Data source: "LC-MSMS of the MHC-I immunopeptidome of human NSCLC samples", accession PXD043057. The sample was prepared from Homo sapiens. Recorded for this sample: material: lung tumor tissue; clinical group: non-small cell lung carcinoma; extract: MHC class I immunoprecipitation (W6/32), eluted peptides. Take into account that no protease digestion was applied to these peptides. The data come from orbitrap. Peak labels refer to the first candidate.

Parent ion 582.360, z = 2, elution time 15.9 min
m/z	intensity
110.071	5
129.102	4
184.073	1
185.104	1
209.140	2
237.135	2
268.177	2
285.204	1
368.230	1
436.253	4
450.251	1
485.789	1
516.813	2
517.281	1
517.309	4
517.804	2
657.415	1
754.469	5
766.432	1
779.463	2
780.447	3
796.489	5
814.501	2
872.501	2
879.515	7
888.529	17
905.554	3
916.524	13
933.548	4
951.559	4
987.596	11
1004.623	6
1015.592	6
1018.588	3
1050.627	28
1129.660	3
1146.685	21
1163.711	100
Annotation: 368.23 is y3 +HVL | 780.45 is y6 +QQR | 879.52 is y7 +V | 285.20 is b2 +KR | 796.49 is b6 | 933.55 is b7 +H | 516.81 is b8++ +V | 1018.59 is y8-NH3 | 268.18 is b2-NH3 | 779.46 is b6-NH3 | 916.52 is b7-NH3 | 1015.59 is b8-NH3 | 905.55 is a7 | 1163.71 is prec | 110.07 is imm H
Sequences that fit:
* KRVQQRHVL 99%
Elemental formula: C50H90N20O12; Theoretical neutral mass: 1162.7047 Da; Matched intensity: 56%; Backbone bonds with an ion: 5 of 8; Residues whose order the peaks leave open: K1-R2, Q4-R6